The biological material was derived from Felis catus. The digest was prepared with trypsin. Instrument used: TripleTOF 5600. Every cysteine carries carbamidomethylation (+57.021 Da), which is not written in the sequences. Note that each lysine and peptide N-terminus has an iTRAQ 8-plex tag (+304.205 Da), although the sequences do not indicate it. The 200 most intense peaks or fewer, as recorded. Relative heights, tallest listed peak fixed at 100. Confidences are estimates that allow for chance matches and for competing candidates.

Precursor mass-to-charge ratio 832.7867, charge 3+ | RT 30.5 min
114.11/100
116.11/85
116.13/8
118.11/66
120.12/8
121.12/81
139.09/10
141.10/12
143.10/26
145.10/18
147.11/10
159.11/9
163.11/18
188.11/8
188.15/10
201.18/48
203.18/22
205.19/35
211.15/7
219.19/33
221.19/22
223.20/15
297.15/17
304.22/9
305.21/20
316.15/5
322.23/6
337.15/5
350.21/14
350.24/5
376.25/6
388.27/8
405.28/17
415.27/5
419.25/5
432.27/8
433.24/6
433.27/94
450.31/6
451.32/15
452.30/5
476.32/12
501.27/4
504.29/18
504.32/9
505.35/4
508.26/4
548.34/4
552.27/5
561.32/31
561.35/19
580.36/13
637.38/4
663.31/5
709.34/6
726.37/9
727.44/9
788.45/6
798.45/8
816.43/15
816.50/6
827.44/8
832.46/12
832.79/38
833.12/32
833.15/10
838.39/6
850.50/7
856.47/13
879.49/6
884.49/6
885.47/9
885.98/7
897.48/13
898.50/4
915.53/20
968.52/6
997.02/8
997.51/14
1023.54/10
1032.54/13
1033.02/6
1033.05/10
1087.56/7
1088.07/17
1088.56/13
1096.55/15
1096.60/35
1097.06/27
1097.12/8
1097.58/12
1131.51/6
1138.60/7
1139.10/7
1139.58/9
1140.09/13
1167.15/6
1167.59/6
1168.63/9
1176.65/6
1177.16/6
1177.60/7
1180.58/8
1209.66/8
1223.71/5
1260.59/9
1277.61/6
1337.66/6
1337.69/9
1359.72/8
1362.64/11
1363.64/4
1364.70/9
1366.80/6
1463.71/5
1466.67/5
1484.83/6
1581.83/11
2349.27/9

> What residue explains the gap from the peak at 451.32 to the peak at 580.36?
The separation is 129.04, consistent with glutamate (E) at residue mass 129.04.

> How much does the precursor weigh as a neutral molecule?
2495.338 Da, from (m/z − 1.00728) × 3.

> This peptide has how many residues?
17 residues long.

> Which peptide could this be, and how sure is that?
- QAGPASVPLRTEEEFEK (prob. 0.99)

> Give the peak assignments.
451.32: y1 | 580.36: y2 | 727.44: y3 | 856.47: y4 | 1581.83: y10 | 884.49: y12^2+ | 968.52: y14^2+ | 997.02: y15^2+ | 1032.54: y16^2+ | 433.27: b1 | 561.32: b3 | 915.53: b7 | 885.47: b14^2+ | 1023.54: b16^2+ | 1096.55: y6-18 | 798.45: b6-18 | 898.50: b7-17 | 405.28: a1 | 476.32: a2 | 832.79: prec^3+ | 297.15: internal AGPA | 726.37: internal PLRTEE | 305.21: cleaved tag | 114.11: tag reporter | 116.11: tag reporter | 118.11: tag reporter | 120.12: tag reporter | 121.12: tag reporter | 833.12: prec^3+ isotope | 997.51: y15^2+ isotope

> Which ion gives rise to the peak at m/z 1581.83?
You are looking at y10 at m/z 1581.83, which corresponds to the last 10 residues (PLRTEEEFEK), charge 1+.

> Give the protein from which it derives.
Protein disulfide-isomerase (PDIA3, A0ABI8ACP4), residues 131 to 147.